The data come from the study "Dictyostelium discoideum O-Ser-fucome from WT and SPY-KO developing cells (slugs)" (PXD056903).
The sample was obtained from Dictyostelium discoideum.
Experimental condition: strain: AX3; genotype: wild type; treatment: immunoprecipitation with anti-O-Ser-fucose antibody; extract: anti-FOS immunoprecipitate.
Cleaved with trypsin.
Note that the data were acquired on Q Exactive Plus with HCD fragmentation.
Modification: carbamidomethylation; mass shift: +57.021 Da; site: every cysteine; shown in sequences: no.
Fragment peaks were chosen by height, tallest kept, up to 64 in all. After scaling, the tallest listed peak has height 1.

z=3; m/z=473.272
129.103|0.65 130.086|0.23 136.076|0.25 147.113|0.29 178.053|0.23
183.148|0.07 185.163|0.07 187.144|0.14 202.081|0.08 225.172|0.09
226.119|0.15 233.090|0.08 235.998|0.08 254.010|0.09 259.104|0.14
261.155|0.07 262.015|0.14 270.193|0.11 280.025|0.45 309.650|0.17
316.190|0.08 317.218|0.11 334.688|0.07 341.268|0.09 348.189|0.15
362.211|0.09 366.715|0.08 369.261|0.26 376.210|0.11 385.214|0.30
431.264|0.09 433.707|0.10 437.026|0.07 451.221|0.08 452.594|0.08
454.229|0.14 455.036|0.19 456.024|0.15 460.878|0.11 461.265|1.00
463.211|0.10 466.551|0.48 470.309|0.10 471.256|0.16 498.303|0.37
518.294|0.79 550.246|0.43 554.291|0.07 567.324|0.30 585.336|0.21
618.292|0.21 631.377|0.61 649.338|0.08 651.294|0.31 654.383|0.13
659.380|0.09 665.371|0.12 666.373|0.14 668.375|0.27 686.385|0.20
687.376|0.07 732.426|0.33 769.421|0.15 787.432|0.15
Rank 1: RIVESTTLSNGLK
Estimated probability: 0.99
Elemental formula: C60H108N18O21 | Bonds covered: 10 of 12 | Observed mass: 1416.794 Da | Residues whose order the peaks leave open: R1-I2, G11-L12
Peak assignments: {"y1": 147.113, "y3": 317.218, "y4": 431.264, "y5": 518.294, "y6": 631.377, "y6++": 316.190, "y7": 732.426, "y7++": 366.715, "b2": 270.193, "b3": 369.261, "b4": 498.303, "b5": 585.336, "b6": 686.385, "b7": 787.432, "y1-H2O": 129.103, "y1-NH3": 130.086, "b5-H2O": 567.324, "b6-H2O": 668.375, "b6-H2O++": 334.688, "b7-H2O": 769.421, "b7-H2O++": 385.214, "a3": 341.268, "a4": 470.309, "internal SNG": 259.104}